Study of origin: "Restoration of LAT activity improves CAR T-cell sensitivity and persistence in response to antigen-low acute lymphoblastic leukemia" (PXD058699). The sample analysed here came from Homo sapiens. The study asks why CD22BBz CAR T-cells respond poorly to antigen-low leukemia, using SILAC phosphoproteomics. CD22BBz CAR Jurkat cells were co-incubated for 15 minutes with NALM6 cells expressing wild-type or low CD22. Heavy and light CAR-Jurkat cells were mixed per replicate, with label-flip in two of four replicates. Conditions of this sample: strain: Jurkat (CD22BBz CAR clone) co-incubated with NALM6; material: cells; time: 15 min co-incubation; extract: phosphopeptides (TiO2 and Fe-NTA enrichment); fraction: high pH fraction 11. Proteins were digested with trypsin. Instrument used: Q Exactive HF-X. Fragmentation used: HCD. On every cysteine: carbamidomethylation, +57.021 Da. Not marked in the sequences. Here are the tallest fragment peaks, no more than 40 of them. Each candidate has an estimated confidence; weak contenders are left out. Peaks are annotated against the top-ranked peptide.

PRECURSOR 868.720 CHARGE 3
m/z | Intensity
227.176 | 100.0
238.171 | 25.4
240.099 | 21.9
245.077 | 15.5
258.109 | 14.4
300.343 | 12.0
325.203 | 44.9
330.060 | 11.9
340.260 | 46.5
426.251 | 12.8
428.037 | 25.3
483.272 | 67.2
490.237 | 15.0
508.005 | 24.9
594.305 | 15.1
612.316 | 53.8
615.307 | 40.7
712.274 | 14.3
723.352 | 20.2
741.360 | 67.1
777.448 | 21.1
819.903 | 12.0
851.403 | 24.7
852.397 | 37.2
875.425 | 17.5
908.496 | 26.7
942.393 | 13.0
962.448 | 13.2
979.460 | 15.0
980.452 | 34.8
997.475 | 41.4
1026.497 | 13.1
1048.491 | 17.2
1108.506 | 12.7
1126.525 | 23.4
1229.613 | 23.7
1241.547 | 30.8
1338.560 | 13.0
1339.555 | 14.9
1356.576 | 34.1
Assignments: 227.18 is b2 | 238.17 is y2 | 240.10 is int. EQ-H2O | 245.08 is int. DE | 258.11 is int. EQ | 325.20 is y3 | 340.26 is b3 | 426.25 is y4 | 483.27 is y5 | 490.24 is y9-H2O 2+ | 594.31 is y6-H2O | 612.32 is y6 | 723.35 is y7-H2O | 741.36 is y7 | 777.45 is b8-H3PO4 | 851.40 is y8-H2O | 852.40 is y8-NH3 | 875.43 is b8 | 908.50 is b9-H3PO4 | 942.39 is y18 2+ | 979.46 is y9-H2O | 980.45 is y9-NH3 | 997.48 is y9 | 1108.51 is y10-H2O | 1126.53 is y10 | 1241.55 is y11 | 1338.56 is y12-H2O | 1339.56 is y12-NH3 | 1356.58 is y12
Rank 1: ILLVDS(ph)PGMGNADDEQQEEGTSSK(+4), probability 0.99
Modified residues: phosphorylation on S6 and a SILAC label on K24 | Molecular formula: C102H163[2H]4N28O47PS | Theoretical neutral mass: 2603.1248 Da | Share of listed intensity explained: 81% | Species: Homo sapiens | Observed mass: 2603.138 Da | Residues whose order the peaks leave open: V4-S6, P7-G8, M9-A12, S23-K24